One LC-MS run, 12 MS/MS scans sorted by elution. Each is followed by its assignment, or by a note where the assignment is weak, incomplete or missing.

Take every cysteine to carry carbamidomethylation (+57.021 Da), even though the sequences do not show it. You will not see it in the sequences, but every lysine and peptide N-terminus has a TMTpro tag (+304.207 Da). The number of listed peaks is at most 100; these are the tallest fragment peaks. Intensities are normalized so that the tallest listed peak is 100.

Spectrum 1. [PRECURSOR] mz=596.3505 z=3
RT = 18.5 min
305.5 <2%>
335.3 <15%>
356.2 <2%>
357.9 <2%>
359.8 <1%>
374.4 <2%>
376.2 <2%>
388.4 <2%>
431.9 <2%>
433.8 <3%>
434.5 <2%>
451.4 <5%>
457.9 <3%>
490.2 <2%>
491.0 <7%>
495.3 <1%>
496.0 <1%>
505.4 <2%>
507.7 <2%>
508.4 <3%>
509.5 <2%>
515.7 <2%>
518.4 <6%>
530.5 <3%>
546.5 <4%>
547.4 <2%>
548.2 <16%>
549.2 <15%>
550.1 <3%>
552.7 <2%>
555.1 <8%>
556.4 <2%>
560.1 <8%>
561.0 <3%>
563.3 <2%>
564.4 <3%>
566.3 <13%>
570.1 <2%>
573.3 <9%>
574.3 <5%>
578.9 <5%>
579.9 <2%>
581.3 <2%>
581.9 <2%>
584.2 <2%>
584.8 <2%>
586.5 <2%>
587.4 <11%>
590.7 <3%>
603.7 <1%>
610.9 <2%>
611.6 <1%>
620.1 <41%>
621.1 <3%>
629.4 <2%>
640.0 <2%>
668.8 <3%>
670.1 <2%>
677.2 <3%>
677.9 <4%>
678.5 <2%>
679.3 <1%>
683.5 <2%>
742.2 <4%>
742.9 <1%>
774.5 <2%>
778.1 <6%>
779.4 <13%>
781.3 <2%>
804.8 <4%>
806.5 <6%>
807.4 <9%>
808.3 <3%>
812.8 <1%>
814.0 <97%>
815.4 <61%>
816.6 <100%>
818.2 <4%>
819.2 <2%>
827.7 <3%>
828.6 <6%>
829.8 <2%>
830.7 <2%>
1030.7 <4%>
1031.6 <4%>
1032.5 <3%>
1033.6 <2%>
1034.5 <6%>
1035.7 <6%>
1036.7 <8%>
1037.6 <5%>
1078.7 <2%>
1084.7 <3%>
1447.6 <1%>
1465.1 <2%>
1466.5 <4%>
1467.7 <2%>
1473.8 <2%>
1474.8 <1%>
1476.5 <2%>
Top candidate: EDEEKPK
Reliability: fairly high
Other candidates: -
Assignments:
y1	451.4
y2	548.2
y3++	491.0
y5++	620.1
b4	807.4
a4	779.4
b4 13C	808.3

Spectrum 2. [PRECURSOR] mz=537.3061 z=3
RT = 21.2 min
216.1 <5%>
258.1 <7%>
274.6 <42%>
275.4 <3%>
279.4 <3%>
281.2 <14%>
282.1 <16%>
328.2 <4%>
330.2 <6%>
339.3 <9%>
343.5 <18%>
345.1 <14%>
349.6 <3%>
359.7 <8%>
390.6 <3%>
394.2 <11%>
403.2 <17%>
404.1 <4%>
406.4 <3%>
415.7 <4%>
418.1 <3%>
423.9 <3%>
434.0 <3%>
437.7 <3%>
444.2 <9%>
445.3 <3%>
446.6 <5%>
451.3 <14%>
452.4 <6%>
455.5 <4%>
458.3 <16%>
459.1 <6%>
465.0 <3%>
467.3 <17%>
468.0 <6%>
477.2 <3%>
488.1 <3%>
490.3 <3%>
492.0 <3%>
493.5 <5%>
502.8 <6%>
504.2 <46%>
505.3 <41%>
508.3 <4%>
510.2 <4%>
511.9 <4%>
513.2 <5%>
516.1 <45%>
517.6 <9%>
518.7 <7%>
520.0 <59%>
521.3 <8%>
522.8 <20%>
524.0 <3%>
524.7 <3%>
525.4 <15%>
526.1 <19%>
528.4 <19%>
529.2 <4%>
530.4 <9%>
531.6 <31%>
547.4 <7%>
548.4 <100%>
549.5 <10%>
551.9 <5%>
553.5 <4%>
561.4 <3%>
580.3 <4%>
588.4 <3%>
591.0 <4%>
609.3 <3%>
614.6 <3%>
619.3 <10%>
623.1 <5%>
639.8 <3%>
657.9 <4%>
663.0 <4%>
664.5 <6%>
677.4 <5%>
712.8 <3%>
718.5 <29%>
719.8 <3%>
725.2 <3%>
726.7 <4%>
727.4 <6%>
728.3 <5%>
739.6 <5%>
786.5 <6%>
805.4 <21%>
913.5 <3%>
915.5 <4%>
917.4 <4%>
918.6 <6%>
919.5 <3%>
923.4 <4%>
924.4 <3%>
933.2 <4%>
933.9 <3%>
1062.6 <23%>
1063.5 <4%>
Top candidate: AAGDVSQEPK
Reliability: high
Other candidates: -
Assignments:
y1	451.3
y2	548.4
y2++	274.6
y3	677.4
y3++	339.3
b3	504.2
b4	619.3
b5	718.5
b5++	359.7
b7++	467.3
b8	1062.6
y2-H2O	530.4
b7-H2O++	458.3
b8-H2O++	522.8
b6++ or y4++	403.2
y4 or b6	805.4
y2 13C	549.5
b8 13C	1063.5

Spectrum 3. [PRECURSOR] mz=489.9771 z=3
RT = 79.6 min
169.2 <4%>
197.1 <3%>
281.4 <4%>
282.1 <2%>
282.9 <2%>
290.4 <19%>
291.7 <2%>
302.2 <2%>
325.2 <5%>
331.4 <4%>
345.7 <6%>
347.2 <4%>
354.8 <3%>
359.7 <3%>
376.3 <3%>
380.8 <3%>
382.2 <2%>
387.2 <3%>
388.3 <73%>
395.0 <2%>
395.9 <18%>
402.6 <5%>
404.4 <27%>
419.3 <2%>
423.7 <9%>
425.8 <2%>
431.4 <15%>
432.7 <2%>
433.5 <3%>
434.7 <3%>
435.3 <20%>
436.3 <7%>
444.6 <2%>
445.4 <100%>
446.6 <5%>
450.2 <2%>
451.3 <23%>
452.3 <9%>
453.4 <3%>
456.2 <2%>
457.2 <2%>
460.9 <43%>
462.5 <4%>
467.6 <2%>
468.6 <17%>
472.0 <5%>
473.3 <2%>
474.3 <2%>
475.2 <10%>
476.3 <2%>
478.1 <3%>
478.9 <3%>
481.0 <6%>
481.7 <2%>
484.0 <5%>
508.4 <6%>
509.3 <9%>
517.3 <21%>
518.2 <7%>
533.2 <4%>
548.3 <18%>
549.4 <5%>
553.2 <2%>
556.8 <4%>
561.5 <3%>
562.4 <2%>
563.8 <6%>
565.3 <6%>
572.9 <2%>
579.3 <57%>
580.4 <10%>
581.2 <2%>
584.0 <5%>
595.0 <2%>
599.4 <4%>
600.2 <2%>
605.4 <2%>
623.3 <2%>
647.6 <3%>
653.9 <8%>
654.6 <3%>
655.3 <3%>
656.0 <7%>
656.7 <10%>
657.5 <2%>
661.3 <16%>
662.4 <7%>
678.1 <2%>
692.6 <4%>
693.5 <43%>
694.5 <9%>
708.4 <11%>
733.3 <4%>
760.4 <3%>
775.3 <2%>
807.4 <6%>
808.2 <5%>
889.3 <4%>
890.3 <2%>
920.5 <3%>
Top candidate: FLQPVQK
Reliability: fairly high
Other candidates: SRIDQLK (very low)
Another sequence also explains some of the peaks.
Assignments (best match):
y1	451.3
y2	579.3
y2++	290.4
y4++	388.3
b2	565.3
b3	693.5
b4++	395.9
b5++	445.4
y3-NH3	661.3
y2 13C	580.4
y3-NH3 13C	662.4
b3 13C	694.5

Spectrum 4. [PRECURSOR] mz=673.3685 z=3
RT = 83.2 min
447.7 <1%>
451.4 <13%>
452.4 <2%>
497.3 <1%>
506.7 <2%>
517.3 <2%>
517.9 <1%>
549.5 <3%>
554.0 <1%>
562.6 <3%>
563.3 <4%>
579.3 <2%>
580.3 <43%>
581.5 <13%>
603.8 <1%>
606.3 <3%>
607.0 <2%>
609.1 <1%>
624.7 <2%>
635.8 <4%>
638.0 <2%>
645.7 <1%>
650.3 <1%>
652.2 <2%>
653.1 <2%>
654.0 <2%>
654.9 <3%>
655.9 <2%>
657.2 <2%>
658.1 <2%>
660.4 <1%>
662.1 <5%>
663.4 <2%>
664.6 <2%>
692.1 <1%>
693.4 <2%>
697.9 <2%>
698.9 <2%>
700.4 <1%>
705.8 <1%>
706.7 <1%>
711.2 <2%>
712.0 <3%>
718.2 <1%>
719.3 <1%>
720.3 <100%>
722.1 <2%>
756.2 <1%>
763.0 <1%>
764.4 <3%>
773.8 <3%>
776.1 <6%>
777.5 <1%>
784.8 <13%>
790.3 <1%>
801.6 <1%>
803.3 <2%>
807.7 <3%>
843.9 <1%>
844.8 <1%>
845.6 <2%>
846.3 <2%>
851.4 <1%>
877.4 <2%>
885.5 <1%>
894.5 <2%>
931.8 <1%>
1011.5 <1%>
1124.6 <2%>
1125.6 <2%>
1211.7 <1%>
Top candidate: MISQSCLSNIEK
Reliability: high
Other candidates: -
Assignments:
y1	451.4
y2	580.3
y3	693.4
b2	549.5
b4	764.4
b8++	606.3
b9++	663.4
b10++	720.3
b11++	784.8
y1 13C	452.4

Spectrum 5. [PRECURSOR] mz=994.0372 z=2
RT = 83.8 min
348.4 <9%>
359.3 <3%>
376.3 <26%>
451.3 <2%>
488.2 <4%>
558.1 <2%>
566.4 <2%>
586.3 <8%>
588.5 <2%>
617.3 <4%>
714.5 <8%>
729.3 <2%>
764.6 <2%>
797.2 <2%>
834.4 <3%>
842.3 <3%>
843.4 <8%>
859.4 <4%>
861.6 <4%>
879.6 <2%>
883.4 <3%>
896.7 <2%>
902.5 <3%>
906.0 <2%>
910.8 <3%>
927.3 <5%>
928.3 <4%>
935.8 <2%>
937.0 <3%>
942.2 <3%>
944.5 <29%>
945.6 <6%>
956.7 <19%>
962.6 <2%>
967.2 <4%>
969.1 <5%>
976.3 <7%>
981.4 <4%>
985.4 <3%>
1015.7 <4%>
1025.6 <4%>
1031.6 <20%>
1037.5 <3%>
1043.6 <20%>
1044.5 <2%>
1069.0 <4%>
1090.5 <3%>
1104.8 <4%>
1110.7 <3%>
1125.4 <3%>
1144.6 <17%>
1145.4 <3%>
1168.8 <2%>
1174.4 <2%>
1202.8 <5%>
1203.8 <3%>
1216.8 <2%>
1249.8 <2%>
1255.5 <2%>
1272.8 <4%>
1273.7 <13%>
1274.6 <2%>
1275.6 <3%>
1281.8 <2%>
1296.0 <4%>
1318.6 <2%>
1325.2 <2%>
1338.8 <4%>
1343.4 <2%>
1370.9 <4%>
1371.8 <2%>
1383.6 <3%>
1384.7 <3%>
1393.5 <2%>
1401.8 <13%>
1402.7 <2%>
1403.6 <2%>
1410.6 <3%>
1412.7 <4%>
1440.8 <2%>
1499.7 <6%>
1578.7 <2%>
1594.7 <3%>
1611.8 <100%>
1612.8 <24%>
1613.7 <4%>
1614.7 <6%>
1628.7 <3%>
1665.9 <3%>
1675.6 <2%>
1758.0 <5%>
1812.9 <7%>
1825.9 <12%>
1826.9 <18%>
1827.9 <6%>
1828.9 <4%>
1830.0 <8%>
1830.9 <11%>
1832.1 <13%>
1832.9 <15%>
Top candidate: APLQELSPTEEEALR
Reliability: high
Other candidates: -
Assignments:
y3	359.3
y4	488.2
y5	617.3
y8	944.5
y9	1031.6
y10	1144.6
y11	1273.7
y12	1401.8
y14	1611.8
b1	376.3
b3	586.3
b4	714.5
b5	843.4
b6	956.7
b7	1043.6
b10	1370.9
b11	1499.7
b12	1628.7
b14	1812.9
y6-NH3	729.3
y12-H2O	1383.6
y12-NH3	1384.7
y14-NH3	1594.7
b7-H2O	1025.6
a1	348.4
y8 13C	945.6
b7 13C	1044.5
y10 13C	1145.4
y11 13C	1274.6
b10 13C	1371.8
y12 13C	1402.7
y14 13C	1612.8

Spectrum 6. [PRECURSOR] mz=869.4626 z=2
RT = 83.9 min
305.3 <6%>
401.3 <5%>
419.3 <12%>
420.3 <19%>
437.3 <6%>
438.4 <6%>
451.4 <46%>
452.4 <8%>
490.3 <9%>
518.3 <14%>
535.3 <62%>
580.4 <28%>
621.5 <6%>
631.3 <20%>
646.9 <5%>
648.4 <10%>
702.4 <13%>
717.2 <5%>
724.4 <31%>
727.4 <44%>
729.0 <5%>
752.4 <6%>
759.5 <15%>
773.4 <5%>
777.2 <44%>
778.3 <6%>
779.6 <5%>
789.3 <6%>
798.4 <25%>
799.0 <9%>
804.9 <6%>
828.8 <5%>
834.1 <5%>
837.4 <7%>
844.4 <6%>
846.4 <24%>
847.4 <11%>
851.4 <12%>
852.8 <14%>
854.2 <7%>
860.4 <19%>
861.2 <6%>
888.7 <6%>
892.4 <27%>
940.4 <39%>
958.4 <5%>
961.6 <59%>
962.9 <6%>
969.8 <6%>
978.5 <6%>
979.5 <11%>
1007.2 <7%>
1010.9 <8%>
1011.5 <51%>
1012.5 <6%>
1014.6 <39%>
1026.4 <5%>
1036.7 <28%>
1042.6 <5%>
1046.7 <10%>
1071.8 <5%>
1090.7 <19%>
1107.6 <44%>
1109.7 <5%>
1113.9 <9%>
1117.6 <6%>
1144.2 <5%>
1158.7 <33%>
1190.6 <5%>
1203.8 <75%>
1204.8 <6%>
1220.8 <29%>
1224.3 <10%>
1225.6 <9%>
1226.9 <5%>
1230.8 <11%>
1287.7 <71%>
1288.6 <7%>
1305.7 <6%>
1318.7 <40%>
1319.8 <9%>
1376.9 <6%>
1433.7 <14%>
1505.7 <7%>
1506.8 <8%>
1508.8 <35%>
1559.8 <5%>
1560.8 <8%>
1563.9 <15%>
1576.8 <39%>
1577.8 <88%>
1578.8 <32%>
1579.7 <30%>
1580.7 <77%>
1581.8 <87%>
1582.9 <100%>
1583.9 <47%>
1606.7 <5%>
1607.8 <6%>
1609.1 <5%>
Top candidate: DDLEYAFEK
Reliability: high
Other candidates: -
Assignments:
y1	451.4
y2	580.4
y3	727.4
y4	798.4
y5	961.6
y6	1090.7
y7	1203.8
y8	1318.7
b1	420.3
b2	535.3
b3	648.4
b5	940.4
b6	1011.5
b7	1158.7
b8	1287.7
b4-H2O	759.5
parent-H2O++	860.4
y1 13C	452.4
b6 13C	1012.5
y7 13C	1204.8
b8 13C	1288.6
y8 13C	1319.8

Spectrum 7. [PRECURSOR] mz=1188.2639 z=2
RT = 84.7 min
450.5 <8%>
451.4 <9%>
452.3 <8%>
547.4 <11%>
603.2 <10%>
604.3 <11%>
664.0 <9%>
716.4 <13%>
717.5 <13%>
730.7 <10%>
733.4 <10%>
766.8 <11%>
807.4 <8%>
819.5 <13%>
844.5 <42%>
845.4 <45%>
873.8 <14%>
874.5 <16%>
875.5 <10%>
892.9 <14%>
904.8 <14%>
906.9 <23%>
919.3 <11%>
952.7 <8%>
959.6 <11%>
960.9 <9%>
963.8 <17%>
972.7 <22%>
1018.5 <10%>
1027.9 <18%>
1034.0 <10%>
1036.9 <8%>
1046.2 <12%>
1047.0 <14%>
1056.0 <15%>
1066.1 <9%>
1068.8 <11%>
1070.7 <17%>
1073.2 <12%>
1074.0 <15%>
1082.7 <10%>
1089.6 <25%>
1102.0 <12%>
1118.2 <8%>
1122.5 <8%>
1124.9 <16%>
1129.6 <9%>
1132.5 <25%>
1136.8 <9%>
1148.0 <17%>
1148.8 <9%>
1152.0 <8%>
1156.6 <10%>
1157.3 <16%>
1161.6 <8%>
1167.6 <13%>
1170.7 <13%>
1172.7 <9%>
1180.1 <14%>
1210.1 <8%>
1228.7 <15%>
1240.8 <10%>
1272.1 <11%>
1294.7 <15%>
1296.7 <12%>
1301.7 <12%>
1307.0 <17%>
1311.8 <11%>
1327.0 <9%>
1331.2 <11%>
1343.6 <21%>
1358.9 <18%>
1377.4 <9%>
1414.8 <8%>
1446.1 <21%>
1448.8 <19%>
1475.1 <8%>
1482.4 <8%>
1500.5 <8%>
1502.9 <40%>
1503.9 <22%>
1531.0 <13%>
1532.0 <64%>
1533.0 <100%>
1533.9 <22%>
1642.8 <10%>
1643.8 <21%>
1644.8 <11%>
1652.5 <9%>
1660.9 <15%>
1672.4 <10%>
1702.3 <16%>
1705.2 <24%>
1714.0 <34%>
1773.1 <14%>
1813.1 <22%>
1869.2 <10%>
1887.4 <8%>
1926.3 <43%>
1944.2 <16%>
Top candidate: QGLLQPEKPIVLK
Reliability: medium
Other candidates: QGILQPEKPIVLK (very low)
Leucine and isoleucine cannot be told apart here.
Assignments (best match):
y1	451.4
y5	873.8
y8	1532.0
y8++	766.8
y10	1773.1
b3	603.2
b4	716.4
b5	844.5
b7	1070.7
b8	1502.9
y2-NH3	547.4
y11-NH3	1869.2
y12-NH3	1926.3
b8 13C	1503.9

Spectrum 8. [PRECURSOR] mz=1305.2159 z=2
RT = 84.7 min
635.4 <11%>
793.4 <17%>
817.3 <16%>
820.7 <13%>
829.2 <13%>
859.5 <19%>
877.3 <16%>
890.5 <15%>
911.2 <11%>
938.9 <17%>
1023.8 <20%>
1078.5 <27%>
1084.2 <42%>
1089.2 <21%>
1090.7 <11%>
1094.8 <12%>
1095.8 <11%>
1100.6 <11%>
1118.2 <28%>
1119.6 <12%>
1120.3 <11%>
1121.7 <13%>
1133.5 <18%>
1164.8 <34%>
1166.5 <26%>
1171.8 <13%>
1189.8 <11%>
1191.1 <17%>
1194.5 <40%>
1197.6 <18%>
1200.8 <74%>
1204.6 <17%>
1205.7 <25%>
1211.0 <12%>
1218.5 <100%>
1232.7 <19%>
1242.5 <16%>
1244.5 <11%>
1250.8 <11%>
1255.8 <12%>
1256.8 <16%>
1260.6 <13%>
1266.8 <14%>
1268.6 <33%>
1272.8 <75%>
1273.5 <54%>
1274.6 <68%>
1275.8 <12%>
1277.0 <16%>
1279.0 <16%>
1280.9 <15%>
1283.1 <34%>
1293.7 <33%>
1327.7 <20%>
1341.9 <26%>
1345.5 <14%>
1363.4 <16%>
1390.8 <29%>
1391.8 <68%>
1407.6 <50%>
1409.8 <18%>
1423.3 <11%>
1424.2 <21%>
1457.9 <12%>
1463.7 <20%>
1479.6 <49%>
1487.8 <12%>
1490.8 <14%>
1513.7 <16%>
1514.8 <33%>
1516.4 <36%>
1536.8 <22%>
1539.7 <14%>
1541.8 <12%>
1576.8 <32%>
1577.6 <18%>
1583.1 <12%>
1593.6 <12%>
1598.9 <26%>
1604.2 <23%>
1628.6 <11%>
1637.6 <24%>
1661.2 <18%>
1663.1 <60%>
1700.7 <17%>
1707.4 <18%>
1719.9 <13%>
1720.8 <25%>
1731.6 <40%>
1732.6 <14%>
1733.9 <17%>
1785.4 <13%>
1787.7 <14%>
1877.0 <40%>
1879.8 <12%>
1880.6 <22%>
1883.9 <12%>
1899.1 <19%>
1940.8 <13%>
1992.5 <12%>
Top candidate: GCFHAEIVPVTTTVLNDK
Reliability: fairly high
Other candidates: -
Assignments:
y4	793.4
y7	1094.8
y10	1391.8
y11	1490.8
b5	877.3
b7	1119.6
b8	1218.5
b5-H2O	859.5
b12-H2O	1598.9
y7 13C	1095.8

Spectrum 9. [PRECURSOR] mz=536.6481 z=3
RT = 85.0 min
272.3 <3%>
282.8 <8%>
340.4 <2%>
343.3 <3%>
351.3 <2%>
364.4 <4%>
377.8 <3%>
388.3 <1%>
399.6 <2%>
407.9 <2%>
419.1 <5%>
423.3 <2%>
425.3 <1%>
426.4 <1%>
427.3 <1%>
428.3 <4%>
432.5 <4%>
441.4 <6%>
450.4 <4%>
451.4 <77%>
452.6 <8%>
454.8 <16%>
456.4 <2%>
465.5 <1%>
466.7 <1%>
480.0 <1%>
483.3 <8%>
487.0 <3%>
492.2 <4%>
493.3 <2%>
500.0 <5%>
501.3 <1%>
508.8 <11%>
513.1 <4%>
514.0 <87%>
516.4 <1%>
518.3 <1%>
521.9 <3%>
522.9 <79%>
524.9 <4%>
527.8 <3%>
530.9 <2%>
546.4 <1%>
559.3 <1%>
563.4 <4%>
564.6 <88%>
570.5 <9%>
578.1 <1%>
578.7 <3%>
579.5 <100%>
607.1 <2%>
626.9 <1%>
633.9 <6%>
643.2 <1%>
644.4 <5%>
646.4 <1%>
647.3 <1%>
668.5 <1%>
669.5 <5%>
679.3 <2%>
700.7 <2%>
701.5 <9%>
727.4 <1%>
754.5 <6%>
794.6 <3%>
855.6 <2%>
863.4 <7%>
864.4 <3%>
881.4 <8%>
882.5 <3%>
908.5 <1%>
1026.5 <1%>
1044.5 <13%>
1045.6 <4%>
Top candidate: NFLDSYIK
Reliability: high
Other candidates: -
Assignments:
y1	451.4
y2	564.6
y2++	282.8
y3++	364.4
y4++	407.9
y6++	521.9
b3	679.3
b5	881.4
b5++	441.4
b6	1044.5
b6++	522.9
b7++	579.5
b6-H2O++	514.0
b7-H2O++	570.5
b5 13C	882.5
b6 13C	1045.6

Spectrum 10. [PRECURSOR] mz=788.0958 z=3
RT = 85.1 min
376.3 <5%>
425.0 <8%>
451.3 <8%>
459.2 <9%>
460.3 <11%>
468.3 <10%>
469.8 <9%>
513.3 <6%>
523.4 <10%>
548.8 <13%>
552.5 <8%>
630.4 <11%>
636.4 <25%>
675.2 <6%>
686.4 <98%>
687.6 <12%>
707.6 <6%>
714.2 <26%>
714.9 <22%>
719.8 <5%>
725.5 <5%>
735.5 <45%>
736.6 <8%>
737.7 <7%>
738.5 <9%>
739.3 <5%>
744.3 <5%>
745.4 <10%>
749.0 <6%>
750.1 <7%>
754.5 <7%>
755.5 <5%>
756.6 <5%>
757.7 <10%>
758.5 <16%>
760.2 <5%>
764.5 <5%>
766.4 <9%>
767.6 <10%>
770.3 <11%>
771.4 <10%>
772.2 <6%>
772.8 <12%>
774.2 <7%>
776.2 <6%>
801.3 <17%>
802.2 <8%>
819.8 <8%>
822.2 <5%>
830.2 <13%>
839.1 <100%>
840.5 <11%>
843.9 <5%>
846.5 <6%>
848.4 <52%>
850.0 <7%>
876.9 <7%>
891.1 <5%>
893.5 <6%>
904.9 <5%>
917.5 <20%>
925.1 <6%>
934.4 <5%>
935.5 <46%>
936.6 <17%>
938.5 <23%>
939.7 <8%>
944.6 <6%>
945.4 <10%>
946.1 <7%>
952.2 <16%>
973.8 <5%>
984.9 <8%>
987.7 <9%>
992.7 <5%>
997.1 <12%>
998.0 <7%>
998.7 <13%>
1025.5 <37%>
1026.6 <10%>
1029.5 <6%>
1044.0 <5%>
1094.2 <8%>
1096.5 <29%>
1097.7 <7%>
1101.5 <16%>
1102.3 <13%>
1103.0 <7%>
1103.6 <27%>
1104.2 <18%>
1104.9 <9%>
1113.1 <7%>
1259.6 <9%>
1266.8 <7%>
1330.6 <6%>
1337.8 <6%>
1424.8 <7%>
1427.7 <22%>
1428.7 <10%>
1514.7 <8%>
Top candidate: AFIVLSPAYASHDPEALTR
Reliability: high
Other candidates: -
Assignments:
y4	460.3
y6	686.4
y7	801.3
y8	938.5
y8++	469.8
y9	1025.5
y9++	513.3
y10	1096.5
y10++	548.8
y11	1259.6
y11++	630.4
y12	1330.6
y13	1427.7
y13++	714.2
y14	1514.7
y14++	757.7
b1	376.3
b2	523.4
b3	636.4
b4	735.5
b5	848.4
b6	935.5
b8	1103.6
b8++	552.5
b9	1266.8
b10	1337.8
b11	1424.8
b13++	839.1
b15++	952.2
b16++	987.7
b17++	1044.0
b6-H2O	917.5
y6 13C	687.6
b4 13C	736.6
y7 13C	802.2
b6 13C	936.6
y9 13C	1026.6
y13 13C	1428.7

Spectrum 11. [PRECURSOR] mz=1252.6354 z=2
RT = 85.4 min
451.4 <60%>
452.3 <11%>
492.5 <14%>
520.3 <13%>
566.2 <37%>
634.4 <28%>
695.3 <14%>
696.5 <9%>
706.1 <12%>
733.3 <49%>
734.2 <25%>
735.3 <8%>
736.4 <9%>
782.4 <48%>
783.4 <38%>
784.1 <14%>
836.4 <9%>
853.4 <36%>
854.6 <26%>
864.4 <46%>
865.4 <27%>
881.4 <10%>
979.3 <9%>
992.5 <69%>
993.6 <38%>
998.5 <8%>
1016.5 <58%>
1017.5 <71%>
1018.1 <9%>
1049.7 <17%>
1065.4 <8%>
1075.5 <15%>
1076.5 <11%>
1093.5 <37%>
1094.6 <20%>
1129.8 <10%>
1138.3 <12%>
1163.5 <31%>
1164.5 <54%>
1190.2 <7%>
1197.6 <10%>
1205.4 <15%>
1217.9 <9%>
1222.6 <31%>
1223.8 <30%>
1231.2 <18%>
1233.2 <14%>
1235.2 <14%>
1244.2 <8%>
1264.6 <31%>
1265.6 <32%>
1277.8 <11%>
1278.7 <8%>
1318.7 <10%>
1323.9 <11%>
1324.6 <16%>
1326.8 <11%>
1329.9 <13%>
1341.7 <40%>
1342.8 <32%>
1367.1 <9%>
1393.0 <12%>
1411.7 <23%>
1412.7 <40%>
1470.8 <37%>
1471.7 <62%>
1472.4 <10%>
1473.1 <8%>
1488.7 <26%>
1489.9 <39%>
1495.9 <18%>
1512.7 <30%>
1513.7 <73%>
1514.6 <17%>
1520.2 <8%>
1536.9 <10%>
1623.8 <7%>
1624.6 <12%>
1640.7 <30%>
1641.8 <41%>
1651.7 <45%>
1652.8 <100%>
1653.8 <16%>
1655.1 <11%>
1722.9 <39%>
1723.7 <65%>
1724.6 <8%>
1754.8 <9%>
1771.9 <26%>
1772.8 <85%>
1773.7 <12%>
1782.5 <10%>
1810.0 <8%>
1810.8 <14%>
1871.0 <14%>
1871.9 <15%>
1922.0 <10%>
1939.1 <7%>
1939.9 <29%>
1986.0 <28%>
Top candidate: AGSNVMQTFTFYASEDK
Reliability: high
Other candidates: -
Assignments:
y1	451.4
y2	566.2
y3	695.3
y4	782.4
y5	853.4
y6	1016.5
y7	1163.5
y8	1264.6
y9	1411.7
y10	1512.7
y11	1640.7
y12	1771.9
y13	1871.0
b3	520.3
b4	634.4
b5	733.3
b6	864.4
b7	992.5
b8	1093.5
b10	1341.7
b11	1488.7
b12	1651.7
b13	1722.9
b14	1810.0
b15	1939.1
y6-H2O	998.5
y12-NH3	1754.8
b8-H2O	1075.5
b9-H2O	1222.6
b10-NH3	1324.6
b11-NH3	1471.7
a6 or y5-NH3	836.4
y1 13C	452.3
b5 13C	734.2
b6 13C	865.4
b7 13C	993.6
b8 13C	1094.6
b9-H2O 13C	1223.8
b10 13C	1342.8
y13 13C	1871.9

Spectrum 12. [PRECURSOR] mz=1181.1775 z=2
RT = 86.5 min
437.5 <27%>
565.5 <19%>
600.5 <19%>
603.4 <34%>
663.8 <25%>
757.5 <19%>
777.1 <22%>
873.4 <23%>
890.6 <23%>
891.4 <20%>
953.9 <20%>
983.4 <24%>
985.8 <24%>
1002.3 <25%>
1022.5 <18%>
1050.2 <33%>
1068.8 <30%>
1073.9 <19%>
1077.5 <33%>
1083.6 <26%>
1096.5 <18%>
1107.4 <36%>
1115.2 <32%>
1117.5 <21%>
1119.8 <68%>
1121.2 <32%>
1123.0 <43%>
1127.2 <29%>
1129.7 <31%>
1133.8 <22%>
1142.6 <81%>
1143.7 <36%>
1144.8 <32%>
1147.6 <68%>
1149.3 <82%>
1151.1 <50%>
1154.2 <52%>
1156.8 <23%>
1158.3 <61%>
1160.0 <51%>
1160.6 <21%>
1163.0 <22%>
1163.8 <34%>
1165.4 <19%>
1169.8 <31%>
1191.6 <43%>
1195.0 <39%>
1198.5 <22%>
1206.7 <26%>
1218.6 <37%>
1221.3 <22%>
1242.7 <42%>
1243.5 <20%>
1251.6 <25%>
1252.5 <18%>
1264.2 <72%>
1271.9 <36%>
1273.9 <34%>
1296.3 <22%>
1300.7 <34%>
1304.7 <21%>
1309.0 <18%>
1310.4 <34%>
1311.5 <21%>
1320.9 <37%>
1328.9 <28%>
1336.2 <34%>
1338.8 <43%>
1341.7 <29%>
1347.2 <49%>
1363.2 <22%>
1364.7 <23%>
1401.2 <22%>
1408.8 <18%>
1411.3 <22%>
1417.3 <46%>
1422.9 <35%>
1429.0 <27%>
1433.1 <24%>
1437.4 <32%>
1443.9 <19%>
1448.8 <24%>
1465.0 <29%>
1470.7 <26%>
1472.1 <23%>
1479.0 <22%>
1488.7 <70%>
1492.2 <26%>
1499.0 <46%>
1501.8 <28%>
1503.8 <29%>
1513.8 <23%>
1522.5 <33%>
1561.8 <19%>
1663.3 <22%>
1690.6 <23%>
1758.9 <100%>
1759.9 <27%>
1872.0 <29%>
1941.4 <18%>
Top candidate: NALGNVFVSELLEALAQLR
Reliability: fairly high
Other candidates: -
Assignments:
y5	600.5
y11	1242.7
y12	1341.7
y13	1488.7
y16	1758.9
y17	1872.0
b3	603.4
b6	873.4
b8	1119.8
b9	1206.7
b11	1448.8
b12	1561.8
y13-H2O	1470.7
b5-NH3	757.5
b7-H2O	1002.3
y11 13C	1243.5
y16 13C	1759.9

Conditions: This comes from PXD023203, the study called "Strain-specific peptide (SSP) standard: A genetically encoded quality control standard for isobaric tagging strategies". Derived from Mus musculus. Experimental condition: material: liver; mixed channels: liver from 8 mouse strains (129S1/SvImJ, A/J, C57BL/6J, CAST/EiJ, NOD/ShiLtJ, NZO/HlLtJ, PWK/PhJ, WSB/EiJ). The peptides come from proteins digested with trypsin. Fragmentation by CID; spectra measured on Orbitrap Eclipse. Low-resolution MS/MS; allow 0.5 m/z on fragment masses.